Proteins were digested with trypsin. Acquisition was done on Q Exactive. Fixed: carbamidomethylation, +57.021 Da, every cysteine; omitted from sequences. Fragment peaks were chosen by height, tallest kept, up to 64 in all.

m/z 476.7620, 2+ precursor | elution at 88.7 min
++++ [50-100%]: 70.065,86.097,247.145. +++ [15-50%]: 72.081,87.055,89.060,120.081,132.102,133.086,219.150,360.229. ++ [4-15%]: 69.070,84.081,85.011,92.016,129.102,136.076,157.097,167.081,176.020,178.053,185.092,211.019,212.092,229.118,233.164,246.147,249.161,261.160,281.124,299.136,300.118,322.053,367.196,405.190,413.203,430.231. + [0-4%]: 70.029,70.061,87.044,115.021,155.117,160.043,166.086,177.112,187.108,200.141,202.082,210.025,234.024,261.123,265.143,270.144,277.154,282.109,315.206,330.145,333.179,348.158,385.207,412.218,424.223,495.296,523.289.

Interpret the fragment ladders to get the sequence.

The neutral mass is 951.509 Da for the 2+ precursor at m/z 476.7620.

Series: y; read from: C-terminus; start: water plus a proton (19.018):
y1 132.102: +113.084 = L/I
y2 246.147: +114.045 = N
y3 333.179: +87.032 = S
y4 430.231: +97.052 = P
Step from the last y ion to MH+: 522.29 = unidentified residues

b ladder from the N-terminus, baseline proton = 1.007:
b2 247.145: +246.138 = perhaps F + V (order unknown)
b3 360.229: +113.084 = L/I
b4 523.289: +163.060 = Y

That gives (246.138 Da)LYPSNL; these steps do not settle the rest. Read L as L or I.

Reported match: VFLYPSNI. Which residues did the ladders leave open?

Gap 246.138 -> VF (246.137)
Its calculated mass is 951.507 Da, and the precursor gives 951.509.

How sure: 0.99
Assigned peaks:
* 132.102 = y1
* 246.147 = y2
* 333.179 = y3
* 430.231 = y4
* 247.145 = b2
* 360.229 = b3
* 523.289 = b4
* 229.118 = y2-NH3
* 412.218 = y4-H2O
* 413.203 = y4-NH3
* 219.150 = a2
* 495.296 = a4
* 157.097 = int. PS-CO
* 167.081 = int. PS-H2O
* 185.092 = int. PS
* 202.082 = int. SN
* 233.164 = int. FL-CO
* 249.161 = int. LY-CO
* 261.123 = int. YP
* 261.160 = int. FL
* 277.154 = int. LY
* 281.124 = int. PSN-H2O
* 299.136 = int. PSN
* 330.145 = int. YPS-H2O
* 348.158 = int. YPS
* 424.223 = int. FLY
* 70.065 = imm(P)
* 72.081 = imm(V)
* 86.097 = imm(L/I)
* 87.055 = imm(N)
* 120.081 = imm(F)
* 136.076 = imm(Y)